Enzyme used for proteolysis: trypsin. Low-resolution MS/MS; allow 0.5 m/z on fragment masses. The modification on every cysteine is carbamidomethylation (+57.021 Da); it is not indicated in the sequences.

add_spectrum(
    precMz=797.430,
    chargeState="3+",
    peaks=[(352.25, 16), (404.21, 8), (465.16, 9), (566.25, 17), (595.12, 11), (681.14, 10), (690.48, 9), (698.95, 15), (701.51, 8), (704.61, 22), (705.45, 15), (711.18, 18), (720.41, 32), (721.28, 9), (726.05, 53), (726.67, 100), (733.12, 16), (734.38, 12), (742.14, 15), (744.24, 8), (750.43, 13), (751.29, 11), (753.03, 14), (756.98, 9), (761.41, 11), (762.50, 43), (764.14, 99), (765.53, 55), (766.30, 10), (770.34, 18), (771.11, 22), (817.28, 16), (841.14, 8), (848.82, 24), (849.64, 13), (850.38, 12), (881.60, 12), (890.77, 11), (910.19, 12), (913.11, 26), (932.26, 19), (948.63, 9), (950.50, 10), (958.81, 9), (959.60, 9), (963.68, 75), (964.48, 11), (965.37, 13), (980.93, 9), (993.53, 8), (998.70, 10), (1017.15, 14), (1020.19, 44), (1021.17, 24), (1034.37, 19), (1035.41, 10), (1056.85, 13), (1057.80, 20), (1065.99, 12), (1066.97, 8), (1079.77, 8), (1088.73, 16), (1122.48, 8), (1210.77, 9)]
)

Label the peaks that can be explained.
764.14 (y19+++); 963.68 (y16++); 726.05 (y18+++); 1020.19 (y17++); 913.11 (y15++); 848.82 (y14++); 771.11 (b13++); 711.18 (b18+++); 566.25 (b5); 1088.73 (y18++); 352.25 (b3); 965.37 (y8); 1065.99 (b18++); 850.38 (y7); 465.16 (b4); 1122.48 (b19++)

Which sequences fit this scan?
TIHLTKPTKEEM(ox)DNYTLVLK
Probability: 0.95
Alternatives: TIHLTKP(ox)TKEEMDNYTLVLK (0.05)
The doubt is over which residue is modified.

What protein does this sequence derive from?
Putative Xaa-Pro aminopeptidase FRA1 (FRA1, Q07825), residues 566 to 585.